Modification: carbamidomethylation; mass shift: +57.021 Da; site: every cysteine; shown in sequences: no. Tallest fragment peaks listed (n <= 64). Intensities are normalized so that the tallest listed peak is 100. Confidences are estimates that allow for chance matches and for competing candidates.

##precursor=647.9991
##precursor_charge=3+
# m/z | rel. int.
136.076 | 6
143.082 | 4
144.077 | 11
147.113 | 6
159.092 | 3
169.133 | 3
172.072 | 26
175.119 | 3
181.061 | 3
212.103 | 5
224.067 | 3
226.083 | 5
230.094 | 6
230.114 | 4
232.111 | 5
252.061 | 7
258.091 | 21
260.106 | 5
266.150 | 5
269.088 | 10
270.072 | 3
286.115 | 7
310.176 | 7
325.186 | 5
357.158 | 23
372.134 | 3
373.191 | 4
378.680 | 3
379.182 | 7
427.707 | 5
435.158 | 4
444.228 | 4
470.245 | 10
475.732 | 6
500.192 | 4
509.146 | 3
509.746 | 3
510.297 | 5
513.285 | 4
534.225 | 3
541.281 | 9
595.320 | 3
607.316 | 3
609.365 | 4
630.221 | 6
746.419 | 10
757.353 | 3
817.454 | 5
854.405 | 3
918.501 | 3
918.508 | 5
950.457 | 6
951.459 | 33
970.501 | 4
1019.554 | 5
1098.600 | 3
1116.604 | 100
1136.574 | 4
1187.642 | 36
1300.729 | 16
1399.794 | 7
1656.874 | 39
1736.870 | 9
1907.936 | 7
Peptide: [Carbamyl]-QNPCVLAPTTAHVSLYK
P(correct): 90%
Lower-ranked matches: none close
Modifications: carbamylation on the N-terminus
Theoretical neutral mass: 1940.9778 Da
Mass error: -1.2 ppm
Intensity explained: 70%
Cleavages seen: 14 of 16
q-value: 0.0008
Residues whose order the peaks leave open: P3-C4, S14-L15
Interpreted peaks:
136.076: Imm-Y
144.077: a1
147.113: y1
172.072: b1
212.103: NP internal
230.094: PC-CO internal
232.111: CV-CO internal
258.091: PC internal
260.106: CV internal
269.088: b2-NH3
286.115: b2
310.176: y2
357.158: PCV internal
372.134: NPC internal
373.191: CVL internal
444.228: CVLA internal
470.245: PCVL internal
510.297: y4
541.281: PCVLA internal
607.316: PTTAHV internal
609.365: y5
746.419: y6
817.454: y7
918.501: y8
1019.554: y9
1098.600: y10-H2O
1116.604: y10
1187.642: y11
1300.729: y12
1399.794: y13
1656.874: y15

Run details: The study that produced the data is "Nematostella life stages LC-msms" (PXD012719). Material from Nematostella vectensis was analysed. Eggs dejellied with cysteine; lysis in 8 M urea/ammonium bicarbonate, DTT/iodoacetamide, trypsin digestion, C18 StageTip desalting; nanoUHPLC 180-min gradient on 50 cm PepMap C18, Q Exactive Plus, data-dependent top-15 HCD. The proteins underwent trypsin digestion. Multiply charged fragments may be listed at their singly charged m/z, since the data were charge-deconvoluted.